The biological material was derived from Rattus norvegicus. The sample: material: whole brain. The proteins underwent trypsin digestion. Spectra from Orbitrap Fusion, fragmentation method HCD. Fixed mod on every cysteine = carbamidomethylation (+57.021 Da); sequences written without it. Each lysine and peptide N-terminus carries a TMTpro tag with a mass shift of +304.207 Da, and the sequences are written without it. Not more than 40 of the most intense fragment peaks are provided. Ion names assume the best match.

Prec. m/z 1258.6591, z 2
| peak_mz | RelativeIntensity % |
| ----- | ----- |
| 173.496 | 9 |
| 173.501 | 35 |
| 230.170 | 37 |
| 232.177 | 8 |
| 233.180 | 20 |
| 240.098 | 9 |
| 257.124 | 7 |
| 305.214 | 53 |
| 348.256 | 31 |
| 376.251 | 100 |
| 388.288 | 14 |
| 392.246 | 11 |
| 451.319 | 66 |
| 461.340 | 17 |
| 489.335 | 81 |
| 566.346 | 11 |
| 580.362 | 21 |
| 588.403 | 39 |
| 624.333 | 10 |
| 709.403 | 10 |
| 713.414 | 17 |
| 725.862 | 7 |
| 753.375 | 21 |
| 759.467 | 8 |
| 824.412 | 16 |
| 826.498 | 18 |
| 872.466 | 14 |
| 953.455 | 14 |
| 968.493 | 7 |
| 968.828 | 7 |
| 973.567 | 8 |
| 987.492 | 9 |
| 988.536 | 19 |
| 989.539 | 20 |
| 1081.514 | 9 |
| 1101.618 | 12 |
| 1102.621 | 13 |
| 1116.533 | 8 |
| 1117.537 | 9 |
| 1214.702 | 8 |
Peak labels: whole tag at 305.214, a1 at 348.256, b1 at 376.251, y1 at 451.319, a2 at 461.340, b2 at 489.335, y2 at 580.362, b3 at 588.403, y3 at 709.403, b5 at 759.467, y4 at 872.466, y5 at 987.492, b7 at 988.536, b7 iso1 at 989.539, b8 at 1101.618, b8 iso1 at 1102.621, y6 at 1116.533, y6 iso1 at 1117.537, b9 at 1214.702
Matches:
1) AIVGNNDLLWEDYEEK | 0.99
Molecular formula: C101[13C]14H176N22[15N]4O36 | Calculated mass: 2515.3092 Da | Error: -2.2 ppm | Cleavages seen: 13 of 15 | Measured neutral mass: 2515.304 Da | Residues whose order the peaks leave open: G4-N5, N6-D7